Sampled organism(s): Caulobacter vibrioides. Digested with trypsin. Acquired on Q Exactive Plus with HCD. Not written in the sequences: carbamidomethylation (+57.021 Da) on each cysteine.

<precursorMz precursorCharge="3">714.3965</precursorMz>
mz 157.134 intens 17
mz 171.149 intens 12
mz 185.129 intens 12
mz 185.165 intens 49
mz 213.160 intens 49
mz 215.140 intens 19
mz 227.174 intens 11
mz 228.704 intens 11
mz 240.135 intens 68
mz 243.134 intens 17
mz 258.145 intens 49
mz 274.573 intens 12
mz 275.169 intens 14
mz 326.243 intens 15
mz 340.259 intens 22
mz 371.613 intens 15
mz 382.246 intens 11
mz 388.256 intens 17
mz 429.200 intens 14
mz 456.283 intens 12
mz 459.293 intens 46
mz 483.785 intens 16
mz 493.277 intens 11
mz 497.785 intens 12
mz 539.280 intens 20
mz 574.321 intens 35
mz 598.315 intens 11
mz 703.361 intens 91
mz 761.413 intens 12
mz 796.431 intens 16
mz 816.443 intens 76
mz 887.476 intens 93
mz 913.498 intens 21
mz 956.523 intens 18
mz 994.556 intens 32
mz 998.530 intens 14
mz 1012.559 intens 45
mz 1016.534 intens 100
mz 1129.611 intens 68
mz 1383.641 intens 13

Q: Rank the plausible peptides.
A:
- EKGIEKEVVIEAIEDALQK (prob. 0.99)

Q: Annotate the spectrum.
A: 275.169 -> y2, 388.256 -> y3, 459.293 -> y4, 574.321 -> y5, 703.361 -> y6, 816.443 -> y7, 887.476 -> y8, 1016.534 -> y9, 1129.611 -> y10, 258.145 -> b2, 913.498 -> b8, 1012.559 -> b9, 240.135 -> b2-H2O, 539.280 -> b5-H2O, 796.431 -> b7-H2O, 994.556 -> b9-H2O, 497.785 -> b9-H2O(2+), 157.134 -> internal-AI-CO, 185.129 -> internal-AI, 185.165 -> internal-VI-CO, 213.160 -> internal-VI, 215.140 -> internal-IE-CO, 243.134 -> internal-IE, 429.200 -> internal-AIED, 456.283 -> internal-KEVV